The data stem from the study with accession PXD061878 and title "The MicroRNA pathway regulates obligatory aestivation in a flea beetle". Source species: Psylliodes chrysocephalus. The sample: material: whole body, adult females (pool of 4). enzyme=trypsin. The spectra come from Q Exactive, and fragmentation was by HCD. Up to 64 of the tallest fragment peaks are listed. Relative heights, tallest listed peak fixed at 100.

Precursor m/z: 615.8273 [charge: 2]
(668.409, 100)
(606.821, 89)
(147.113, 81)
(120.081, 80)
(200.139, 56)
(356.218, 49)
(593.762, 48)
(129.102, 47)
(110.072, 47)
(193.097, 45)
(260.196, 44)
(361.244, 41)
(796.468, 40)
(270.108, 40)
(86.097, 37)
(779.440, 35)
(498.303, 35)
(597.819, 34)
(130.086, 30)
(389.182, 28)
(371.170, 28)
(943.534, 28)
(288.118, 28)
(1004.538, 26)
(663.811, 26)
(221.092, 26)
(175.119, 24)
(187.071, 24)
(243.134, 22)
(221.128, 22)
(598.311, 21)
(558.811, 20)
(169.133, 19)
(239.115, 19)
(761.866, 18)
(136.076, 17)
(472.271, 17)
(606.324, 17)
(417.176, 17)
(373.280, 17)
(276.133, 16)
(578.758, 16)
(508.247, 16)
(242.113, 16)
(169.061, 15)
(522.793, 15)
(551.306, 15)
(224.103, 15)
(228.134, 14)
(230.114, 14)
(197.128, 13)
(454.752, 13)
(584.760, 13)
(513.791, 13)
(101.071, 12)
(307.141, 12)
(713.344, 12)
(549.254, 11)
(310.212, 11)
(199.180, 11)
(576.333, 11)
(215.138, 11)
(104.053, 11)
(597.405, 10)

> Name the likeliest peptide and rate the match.
EGTFQGLHTLK, 0.99

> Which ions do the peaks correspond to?
ion	m/z
y1	147.113
y2	260.196
y3	361.244
y4	498.303
y6	668.409
y7	796.468
y8	943.534
y8^2	472.271
y9^2	522.793
y10^2	551.306
b2	187.071
b3	288.118
y1-H2O	129.102
y1-NH3	130.086
y7-NH3	779.440
y9-H2O^2	513.791
b2-H2O	169.061
b3-H2O	270.108
b4-H2O	417.176
prec-H2O^2	606.821
TL-H2O internal	197.128
TL internal	215.138
HT internal	239.115
FQ internal	276.133
imm L/I	86.097
imm Q	101.071
imm H	110.072
imm F	120.081

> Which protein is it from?
Cytochrome c oxidase subunit 3 (cox3, A0A3G1GS75), residues 63 to 73.